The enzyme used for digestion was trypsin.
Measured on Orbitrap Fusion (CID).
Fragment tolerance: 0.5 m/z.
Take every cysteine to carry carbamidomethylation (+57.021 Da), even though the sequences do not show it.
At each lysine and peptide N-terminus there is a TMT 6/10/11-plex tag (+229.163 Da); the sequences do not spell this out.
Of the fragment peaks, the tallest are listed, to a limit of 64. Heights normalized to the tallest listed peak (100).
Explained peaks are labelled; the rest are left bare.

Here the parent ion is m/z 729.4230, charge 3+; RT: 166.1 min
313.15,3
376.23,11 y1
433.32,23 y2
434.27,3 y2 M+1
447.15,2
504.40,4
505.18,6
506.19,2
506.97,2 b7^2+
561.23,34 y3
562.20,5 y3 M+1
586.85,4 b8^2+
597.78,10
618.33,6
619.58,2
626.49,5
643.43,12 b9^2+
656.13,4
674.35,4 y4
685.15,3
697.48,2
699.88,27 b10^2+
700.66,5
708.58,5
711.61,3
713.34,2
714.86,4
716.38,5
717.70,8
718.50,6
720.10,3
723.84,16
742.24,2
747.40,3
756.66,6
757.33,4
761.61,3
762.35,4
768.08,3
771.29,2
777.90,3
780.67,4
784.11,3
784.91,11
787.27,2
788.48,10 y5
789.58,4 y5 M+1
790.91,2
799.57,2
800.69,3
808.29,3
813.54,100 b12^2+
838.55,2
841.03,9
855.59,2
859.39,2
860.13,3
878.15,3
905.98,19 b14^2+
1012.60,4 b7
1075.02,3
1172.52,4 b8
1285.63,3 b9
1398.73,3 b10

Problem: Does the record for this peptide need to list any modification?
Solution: No modifications to list.

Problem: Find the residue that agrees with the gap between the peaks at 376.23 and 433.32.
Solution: Peak-to-peak difference 57.09; matches glycine (G), residue mass 57.02.

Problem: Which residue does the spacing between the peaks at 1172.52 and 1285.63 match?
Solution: The observed gap, 113.11, agrees with the residue mass of leucine or isoleucine (L/I), 113.08.

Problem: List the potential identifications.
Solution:
1. VQVVEDICLLNIQGK, 99%

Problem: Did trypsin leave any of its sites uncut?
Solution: No.

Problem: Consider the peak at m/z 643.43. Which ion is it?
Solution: That peak, m/z 643.43, is b9^2+: the first 9 residues (VQVVEDICL), charge 2+.